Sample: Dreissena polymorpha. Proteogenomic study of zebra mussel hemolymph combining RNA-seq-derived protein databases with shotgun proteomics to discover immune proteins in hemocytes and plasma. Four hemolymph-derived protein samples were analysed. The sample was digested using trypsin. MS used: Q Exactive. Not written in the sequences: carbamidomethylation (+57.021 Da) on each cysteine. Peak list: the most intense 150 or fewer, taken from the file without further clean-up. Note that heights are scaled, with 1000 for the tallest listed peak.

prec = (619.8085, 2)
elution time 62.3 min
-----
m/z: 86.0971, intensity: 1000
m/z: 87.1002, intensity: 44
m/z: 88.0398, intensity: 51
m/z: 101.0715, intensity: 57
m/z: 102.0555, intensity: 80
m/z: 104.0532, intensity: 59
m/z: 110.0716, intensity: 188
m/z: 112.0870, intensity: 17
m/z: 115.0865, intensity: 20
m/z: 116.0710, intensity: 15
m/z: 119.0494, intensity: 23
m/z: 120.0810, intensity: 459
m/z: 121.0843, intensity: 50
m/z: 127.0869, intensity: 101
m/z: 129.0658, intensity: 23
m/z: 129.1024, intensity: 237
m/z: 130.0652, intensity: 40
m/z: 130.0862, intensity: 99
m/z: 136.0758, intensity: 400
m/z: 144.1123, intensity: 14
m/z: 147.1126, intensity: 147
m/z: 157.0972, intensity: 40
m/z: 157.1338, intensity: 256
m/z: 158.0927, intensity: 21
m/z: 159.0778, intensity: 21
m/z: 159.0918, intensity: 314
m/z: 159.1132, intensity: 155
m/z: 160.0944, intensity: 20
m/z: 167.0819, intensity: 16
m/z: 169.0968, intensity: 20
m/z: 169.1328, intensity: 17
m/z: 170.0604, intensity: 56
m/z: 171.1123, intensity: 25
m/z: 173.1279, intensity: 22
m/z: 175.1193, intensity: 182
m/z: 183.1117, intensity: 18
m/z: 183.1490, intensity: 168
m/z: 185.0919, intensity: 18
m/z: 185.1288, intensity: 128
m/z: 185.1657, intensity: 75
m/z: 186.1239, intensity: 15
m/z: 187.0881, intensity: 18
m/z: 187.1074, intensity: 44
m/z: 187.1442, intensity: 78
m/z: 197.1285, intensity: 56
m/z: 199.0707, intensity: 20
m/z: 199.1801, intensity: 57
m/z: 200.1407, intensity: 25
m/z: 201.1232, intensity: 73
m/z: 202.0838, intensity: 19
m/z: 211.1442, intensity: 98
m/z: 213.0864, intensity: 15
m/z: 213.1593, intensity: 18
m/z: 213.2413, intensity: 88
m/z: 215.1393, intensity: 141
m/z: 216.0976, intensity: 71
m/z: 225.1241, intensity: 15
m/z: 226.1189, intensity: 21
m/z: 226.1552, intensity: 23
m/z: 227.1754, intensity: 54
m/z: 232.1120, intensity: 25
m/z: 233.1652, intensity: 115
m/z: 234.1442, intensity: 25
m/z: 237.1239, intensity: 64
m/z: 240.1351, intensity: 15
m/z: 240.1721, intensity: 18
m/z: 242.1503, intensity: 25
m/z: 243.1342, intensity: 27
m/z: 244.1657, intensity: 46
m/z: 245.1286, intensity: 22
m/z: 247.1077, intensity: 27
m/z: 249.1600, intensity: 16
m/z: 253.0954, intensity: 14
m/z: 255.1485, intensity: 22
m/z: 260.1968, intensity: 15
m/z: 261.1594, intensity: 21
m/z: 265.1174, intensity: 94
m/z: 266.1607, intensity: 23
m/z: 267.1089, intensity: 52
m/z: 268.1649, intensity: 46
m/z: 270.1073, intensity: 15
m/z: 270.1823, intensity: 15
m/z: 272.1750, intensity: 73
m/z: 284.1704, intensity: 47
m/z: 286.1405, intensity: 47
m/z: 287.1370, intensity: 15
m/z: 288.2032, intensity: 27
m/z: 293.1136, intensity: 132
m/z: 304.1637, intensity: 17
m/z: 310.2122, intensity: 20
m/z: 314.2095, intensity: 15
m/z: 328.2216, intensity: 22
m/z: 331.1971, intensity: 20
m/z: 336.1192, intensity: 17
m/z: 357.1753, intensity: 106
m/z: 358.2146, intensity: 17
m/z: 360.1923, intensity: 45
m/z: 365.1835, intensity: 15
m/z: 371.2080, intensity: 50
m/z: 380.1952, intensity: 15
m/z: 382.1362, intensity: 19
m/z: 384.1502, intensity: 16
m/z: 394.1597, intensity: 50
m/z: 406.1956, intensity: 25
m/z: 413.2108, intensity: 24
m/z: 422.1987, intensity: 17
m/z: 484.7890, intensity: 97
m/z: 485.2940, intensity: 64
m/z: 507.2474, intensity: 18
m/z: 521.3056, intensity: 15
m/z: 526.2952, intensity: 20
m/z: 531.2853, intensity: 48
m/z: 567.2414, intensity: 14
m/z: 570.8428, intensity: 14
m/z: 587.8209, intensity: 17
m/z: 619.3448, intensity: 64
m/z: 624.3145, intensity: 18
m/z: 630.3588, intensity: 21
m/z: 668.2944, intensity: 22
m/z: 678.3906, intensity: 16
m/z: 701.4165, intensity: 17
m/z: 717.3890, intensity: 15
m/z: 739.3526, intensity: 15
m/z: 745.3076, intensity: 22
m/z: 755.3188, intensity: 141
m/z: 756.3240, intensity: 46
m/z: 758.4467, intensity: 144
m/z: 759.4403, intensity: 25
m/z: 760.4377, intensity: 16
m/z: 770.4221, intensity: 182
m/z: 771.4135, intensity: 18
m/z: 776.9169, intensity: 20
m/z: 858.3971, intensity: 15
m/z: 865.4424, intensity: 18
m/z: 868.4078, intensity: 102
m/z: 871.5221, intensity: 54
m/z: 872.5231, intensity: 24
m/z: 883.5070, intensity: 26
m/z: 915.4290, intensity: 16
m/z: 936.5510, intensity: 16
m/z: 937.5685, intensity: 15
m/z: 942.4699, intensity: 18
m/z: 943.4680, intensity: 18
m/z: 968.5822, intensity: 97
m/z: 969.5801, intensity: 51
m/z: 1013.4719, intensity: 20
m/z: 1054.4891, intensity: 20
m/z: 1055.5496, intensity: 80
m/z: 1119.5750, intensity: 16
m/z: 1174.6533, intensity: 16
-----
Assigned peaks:
y1	147.1126
y2	234.1442
y3	365.1835
y5	567.2414
y6	668.2944
y7	755.3188
y8	868.4078
y9	1054.4891
b2	185.1288
b3	371.2080
y1-H2O	129.1024
y1-NH3	130.0862
a2	157.1338
imm. L/I	86.0971
imm. D	88.0398
imm. M	104.0532
imm. W	159.0918
imm. L/I isotope	87.1002
imm. W isotope	160.0944
y7 isotope	756.3240
Assignment: LAWLSTDSMSK - very strong
Modifications: none
Molecular formula: C54H87N13O18S
Error: +0.9 ppm
Neutral mass: 1237.602 Da
Order not shown by the fragments: L1-A2, D7-S8